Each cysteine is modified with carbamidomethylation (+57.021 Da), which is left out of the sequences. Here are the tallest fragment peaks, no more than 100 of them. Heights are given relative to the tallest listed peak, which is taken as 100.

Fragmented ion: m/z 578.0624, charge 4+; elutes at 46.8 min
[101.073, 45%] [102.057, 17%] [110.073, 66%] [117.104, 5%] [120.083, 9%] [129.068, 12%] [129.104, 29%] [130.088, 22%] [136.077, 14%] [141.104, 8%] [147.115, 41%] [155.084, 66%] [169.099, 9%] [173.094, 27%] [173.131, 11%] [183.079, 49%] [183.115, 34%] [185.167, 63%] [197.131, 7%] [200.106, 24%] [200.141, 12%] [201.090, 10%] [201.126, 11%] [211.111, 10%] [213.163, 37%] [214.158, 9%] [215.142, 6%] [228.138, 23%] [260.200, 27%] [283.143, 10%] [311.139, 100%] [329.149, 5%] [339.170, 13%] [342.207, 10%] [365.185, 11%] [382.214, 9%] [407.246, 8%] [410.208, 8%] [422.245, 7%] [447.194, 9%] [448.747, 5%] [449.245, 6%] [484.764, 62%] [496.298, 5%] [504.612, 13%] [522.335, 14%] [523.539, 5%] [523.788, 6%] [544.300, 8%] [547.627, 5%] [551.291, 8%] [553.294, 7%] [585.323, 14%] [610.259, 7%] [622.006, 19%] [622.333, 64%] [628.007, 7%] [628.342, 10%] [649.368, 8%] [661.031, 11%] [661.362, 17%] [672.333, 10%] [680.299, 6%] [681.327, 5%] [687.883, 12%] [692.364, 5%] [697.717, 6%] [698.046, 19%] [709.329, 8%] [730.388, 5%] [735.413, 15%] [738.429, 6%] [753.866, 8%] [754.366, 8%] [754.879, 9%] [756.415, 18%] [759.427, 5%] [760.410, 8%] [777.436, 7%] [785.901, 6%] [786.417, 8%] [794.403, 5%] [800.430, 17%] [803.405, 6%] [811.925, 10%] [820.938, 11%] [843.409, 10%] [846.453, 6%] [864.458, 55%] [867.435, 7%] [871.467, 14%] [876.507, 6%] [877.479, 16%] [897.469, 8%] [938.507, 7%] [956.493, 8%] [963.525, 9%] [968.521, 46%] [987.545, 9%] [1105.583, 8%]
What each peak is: 147.115 y1; 260.200 y2; 522.335 y4; 800.430 y6; 871.467 y7; 968.521 y8; 484.764 y8 2+; 687.883 y12 2+; 756.415 y13 2+; 504.612 y13 3+; 820.938 y14 2+; 547.627 y14 3+; 877.479 y15 2+; 585.323 y15 3+; 628.007 y16 3+; 661.031 y17 3+; 201.090 b2; 329.149 b3; 1105.583 b10; 553.294 b10 2+; 129.104 y1-H2O; 130.088 y1-NH3; 811.925 y14-H2O 2+; 183.079 b2-H2O; 311.139 b3-H2O; 410.208 b4-H2O; 102.057 a1; 173.094 a2; 141.104 internal PA-CO; 169.099 internal PA; 185.167 internal LV-CO; 200.106 internal AQ; 200.141 internal QV-CO; 213.163 internal LV; 228.138 internal QV; 407.246 internal HGLV; 447.194 internal PAYD; 610.259 internal PAYDY; 709.329 internal PAYDYV; 101.073 imm. Q; 110.073 imm. H; 136.077 imm. Y; 628.342 y16 3+ isotope; 661.362 y17 3+ isotope
Leading candidate: EAQVQIEHGLVHPAYDYVLK
Match probability: 0.99
Close rivals: none
Modified residues: none
Precursor mass error: +15.3 ppm
Share of listed intensity explained: 60%
Cleavages seen: 14 of 19
Species: Carnobacterium maltaromaticum

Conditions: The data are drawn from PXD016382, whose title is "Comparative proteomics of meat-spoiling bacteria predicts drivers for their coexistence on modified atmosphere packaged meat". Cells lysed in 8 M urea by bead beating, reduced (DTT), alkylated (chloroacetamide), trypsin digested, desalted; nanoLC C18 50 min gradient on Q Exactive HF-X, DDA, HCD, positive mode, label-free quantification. Sample details: material: bacterial cells; medium: meat simulation medium; time: exponential growth phase. The enzyme used for digestion was trypsin. Mass spectrometer: Q Exactive HF-X. Fragmentation method: HCD.